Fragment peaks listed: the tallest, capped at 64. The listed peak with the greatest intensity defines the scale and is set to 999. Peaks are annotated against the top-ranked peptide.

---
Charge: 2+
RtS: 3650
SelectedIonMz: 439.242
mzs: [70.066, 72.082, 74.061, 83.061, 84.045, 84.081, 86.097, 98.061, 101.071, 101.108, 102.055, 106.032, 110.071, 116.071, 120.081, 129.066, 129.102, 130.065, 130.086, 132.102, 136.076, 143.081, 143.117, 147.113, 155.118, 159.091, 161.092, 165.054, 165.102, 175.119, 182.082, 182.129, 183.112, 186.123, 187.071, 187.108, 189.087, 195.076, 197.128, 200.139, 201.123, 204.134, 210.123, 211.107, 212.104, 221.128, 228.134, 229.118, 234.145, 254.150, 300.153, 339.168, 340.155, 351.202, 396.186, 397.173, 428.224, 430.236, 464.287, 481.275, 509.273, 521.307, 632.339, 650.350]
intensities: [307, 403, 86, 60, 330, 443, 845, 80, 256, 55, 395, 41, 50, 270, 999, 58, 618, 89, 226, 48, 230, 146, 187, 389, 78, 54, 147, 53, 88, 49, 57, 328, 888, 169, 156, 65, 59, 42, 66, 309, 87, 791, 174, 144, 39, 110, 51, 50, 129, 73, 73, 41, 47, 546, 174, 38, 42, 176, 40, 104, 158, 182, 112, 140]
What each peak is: y1 +K at 147.113; y2 +G at 204.134; y3 +F at 351.202; y4 +I at 464.287; y5 +G at 521.307; y6 +E at 650.350; b2 +QV at 228.134; y1-H2O at 129.102; y1-NH3 at 130.086; y2-H2O at 186.123; y2-NH3 at 187.108; y6-H2O at 632.339; b2-H2O at 210.123; b2-NH3 at 211.107; b3-H2O at 339.168; b4-H2O at 396.186; b4-NH3 at 397.173; b5-H2O at 509.273; a1 at 101.071; a2 at 200.139; precursor-H2O++ at 430.236; internal EG at 187.071; internal VE-CO at 201.123; internal VE at 229.118; internal EGI at 300.153; imm(V) at 72.082; imm(E-H2O) at 84.045; imm(K-NH3) at 84.081; imm(L/I) at 86.097; imm(K) at 101.108; imm(E) at 102.055; imm(F) at 120.081
Shortlist:
  QVEGIFGK (high, 99%)
Modified residues: none | Monoisotopic mass: 876.4705 Da | Matched intensity: 68% | Bond coverage: 6 of 7 | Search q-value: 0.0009

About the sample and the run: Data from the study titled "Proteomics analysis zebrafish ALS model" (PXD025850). Sample organism: Danio rerio. Experimental condition: material: whole larvae; time: 6 days post fertilization. The digest was prepared with trypsin. Data acquired on Q Exactive.